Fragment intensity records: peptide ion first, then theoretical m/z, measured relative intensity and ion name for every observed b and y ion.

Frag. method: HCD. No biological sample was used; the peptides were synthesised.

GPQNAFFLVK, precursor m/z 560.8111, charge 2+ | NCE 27
<pre>
    [147.11,480] y1
    [155.08,499] b2
    [246.18,330] y2
    [283.14,187] b3
    [327.20,7] y5(2+)
    [359.27,247] y3
    [362.72,6] y6(2+)
    [397.18,145] b4
    [468.22,154] b5
    [483.77,70] y8(2+)
    [506.33,328] y4
    [532.30,682] y9(2+)
    [615.29,48] b6
    [653.40,578] y5
    [724.44,445] y6
    [762.36,57] b7
    [838.48,999] y7
    [875.44,68] b8
    [966.54,464] y8
    [974.51,55] b9
</pre>

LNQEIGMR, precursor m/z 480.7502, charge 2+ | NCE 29
<pre>
    [175.12,177] y1
    [228.13,290] b2
    [238.64,11] y4(2+)
    [306.16,48] y2
    [356.19,76] b3
    [363.18,741] y3
    [367.19,32] y6(2+)
    [424.21,53] y7(2+)
    [476.26,695] y4
    [485.24,63] b4
    [605.31,599] y5
    [733.37,999] y6
    [847.41,429] y7
</pre>

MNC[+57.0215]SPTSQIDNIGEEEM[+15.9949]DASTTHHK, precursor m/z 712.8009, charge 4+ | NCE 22
<pre>
    [147.11,7] y1
    [246.09,25] b2
    [406.12,29] b3
    [493.15,68] b4
    [534.24,27] y14(3+)
    [572.25,19] y15(3+)
    [590.21,18] b5
    [610.59,25] y16(3+)
    [623.33,13] y5
    [648.29,76] y17(3+)
    [651.27,34] y11(2+)
    [690.97,21] y18(3+)
    [710.36,44] y6
    [715.80,53] y12(2+)
    [719.98,27] y19(3+)
    [744.31,999] y13(2+)
    [778.29,47] b7
    [781.40,24] y7
    [786.02,44] y21(3+)
    [800.85,118] y14(2+)
    [815.03,17] y22(3+)
    [857.87,188] y15(2+)
    [868.37,74] y23(3+)
    [906.34,224] b8
    [915.38,574] y16(2+)
    [971.93,206] y17(2+)
    [1019.43,16] b9
    [1035.96,18] y18(2+)
    [1079.47,21] y19(2+)
    [1134.46,18] b10
    [1178.52,12] y21(2+)
    [1248.50,56] b11
</pre>

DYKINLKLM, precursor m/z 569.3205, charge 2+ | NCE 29
<pre>
    [150.06,315] y1
    [263.14,833] y2
    [279.10,145] b2
    [391.24,270] y3
    [407.19,146] b3
    [430.28,716] y7(2+)
    [438.25,164] b7(2+)
    [494.79,986] b8(2+)
    [504.32,116] y4
    [511.81,999] y8(2+)
    [520.28,341] b4
    [618.36,294] y5
    [634.32,180] b5
    [731.45,455] y6
    [747.40,435] b6
    [859.54,210] y7
    [875.50,402] b7
    [988.58,66] b8
</pre>

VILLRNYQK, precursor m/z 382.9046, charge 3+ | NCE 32
<pre>
    [147.11,843] y1
    [213.16,275] b2
    [275.17,83] y2
    [354.69,22] y5(2+)
    [411.24,230] y6(2+)
    [438.23,43] y3
    [467.78,999] y7(2+)
    [524.32,299] y8(2+)
    [552.28,60] y4
    [708.38,271] y5
    [821.46,529] y6
    [934.55,255] y7
</pre>

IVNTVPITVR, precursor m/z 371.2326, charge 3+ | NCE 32
<pre>
    [175.12,732] y1
    [213.16,205] b2
    [274.19,130] y2
    [293.19,234] y5(2+)
    [327.20,100] b3
    [375.24,689] y3
    [428.25,85] b4
    [488.32,365] y4
    [585.37,999] y5
</pre>

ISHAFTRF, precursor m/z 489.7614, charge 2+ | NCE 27
<pre>
    [166.09,9] y1
    [201.12,39] b2
    [321.17,3] y5(2+)
    [322.19,10] y2
    [338.18,118] b3
    [389.70,999] y6(2+)
    [407.22,49] b7(2+)
    [409.22,53] b4
    [423.24,54] y3
    [433.22,529] y7(2+)
    [556.29,6] b5
    [570.30,269] y4
    [641.34,552] y5
    [778.40,135] y6
    [865.43,90] y7
</pre>

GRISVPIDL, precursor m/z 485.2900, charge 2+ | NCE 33
<pre>
    [132.10,345] y1
    [214.13,27] b2
    [247.13,443] y2
    [305.69,268] b6(2+)
    [327.21,11] b3
    [360.21,13] y3
    [414.25,129] b4
    [457.27,95] y4
    [513.31,999] b5
    [610.37,62] b6
    [723.45,490] b7
    [838.48,551] b8
</pre>